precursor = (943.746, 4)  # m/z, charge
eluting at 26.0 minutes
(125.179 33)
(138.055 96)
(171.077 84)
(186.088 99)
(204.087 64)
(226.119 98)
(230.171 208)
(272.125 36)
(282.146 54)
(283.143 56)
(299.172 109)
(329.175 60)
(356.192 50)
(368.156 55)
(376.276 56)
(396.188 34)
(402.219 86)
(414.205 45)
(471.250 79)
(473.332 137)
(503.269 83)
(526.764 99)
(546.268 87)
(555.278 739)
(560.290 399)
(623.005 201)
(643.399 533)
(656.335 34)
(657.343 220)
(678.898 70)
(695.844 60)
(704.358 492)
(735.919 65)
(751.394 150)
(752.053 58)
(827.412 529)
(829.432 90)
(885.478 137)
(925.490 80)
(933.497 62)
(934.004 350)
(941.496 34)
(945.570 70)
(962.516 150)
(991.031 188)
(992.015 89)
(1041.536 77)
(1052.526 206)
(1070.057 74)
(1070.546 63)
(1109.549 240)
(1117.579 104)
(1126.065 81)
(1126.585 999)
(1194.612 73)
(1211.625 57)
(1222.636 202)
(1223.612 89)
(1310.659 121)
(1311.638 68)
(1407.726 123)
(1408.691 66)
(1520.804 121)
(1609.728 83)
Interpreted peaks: [(376.276, "y1+ +K(+229.16)"), (473.332, "y2+ +P"), (643.399, "y4+ +P(+15.99)G"), (678.898, "y9++"), (735.919, "y10++ +N"), (885.478, "y13++ +P(+15.99)GE"), (934.004, "y14++ +P"), (623.005, "y14+++"), (962.516, "y15++ +G"), (991.031, "y16++ +G"), (1041.536, "y17++ +T"), (1070.057, "y18++ +G"), (1126.585, "y19++ +P(+15.99)"), (751.394, "y19+++"), (1211.625, "y21++ +GL"), (402.219, "b2+ +(+229.16)-GD"), (503.269, "b3+ +T"), (560.290, "b4+ +G"), (657.343, "b5+ +P"), (827.412, "b7+ +P(+15.99)G"), (1052.526, "b9+ +PQ"), (1109.549, "b10+ +G"), (1222.636, "b11+ +L"), (1407.726, "b13+ +QG"), (1520.804, "b14+ +L"), (925.490, "y7-NH3+"), (1117.579, "y19-H2O++"), (171.077, "P(+15.99)G internal"), (186.088, "QG internal"), (226.119, "PQ internal"), (272.125, "P(+15.99)GT internal"), (283.143, "GPQ internal"), (299.172, "QGL internal"), (356.192, "GLQG internal"), (396.188, "P(+15.99)GPQ internal"), (230.171, "intact tag")]
First choice: (+229.16)-GDTGPP(+15.99)GPQGLQGLP(+15.99)GTGGPP(+15.99)GENGK(+229.16)P(+15.99)GEP(+15.99)GPK(+229.16) (prob. 0.75)
Measured neutral mass: 3770.955 Da

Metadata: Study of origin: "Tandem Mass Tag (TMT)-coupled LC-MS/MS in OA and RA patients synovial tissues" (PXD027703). Derived from Homo sapiens. Sample conditions: run type: fraction series; material: synovial tissue; mixed groups: rheumatoid arthritis pools and osteoarthritis pools; extract: high pH reversed-phase peptide fraction. The digesting enzyme was trypsin. Data were collected with HCD fragmentation on Q Exactive.